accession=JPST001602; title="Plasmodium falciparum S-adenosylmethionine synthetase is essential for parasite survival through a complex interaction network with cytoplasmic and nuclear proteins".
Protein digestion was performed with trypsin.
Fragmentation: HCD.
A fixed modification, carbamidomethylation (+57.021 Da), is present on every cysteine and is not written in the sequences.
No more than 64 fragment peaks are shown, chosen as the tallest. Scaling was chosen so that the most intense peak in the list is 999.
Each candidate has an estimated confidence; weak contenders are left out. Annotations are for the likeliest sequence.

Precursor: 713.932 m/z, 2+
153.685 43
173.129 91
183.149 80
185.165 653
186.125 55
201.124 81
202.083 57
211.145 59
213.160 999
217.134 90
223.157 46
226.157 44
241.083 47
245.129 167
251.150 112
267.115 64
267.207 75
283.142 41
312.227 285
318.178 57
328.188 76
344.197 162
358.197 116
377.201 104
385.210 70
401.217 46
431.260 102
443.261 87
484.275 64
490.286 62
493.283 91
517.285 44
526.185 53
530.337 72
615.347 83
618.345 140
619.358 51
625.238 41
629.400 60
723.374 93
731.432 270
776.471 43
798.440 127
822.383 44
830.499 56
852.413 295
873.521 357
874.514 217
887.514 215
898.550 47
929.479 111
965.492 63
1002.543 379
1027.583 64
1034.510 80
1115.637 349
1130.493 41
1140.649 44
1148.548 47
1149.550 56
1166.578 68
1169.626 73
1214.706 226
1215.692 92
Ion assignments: 377.201 = y3, 490.286 = y4, 618.345 = y5, 731.432 = y6, 830.499 = y7, 887.514 = y8, 1002.543 = y9, 1115.637 = y10, 1214.706 = y11, 213.160 = b2, 312.227 = b3, 185.165 = a2, 328.188 = internal VLD, 385.210 = internal VLDG
Proposed peptide: VLVLDGVIQLTEK
Match probability: 99%
Molecular formula: C65H115N15O20
Monoisotopic mass: 1425.8443 Da
Share of listed intensity explained: 48%
Bonds covered: 9 of 12
Likely also present: HLLETEELSNVPFVVLGNK, 3+, precursor 713.39. Ions: 251.150 = b2, 318.178 = y3, 431.260 = y4, 629.400 = y6, 852.413 = b7, 873.521 = y8, 965.492 = b8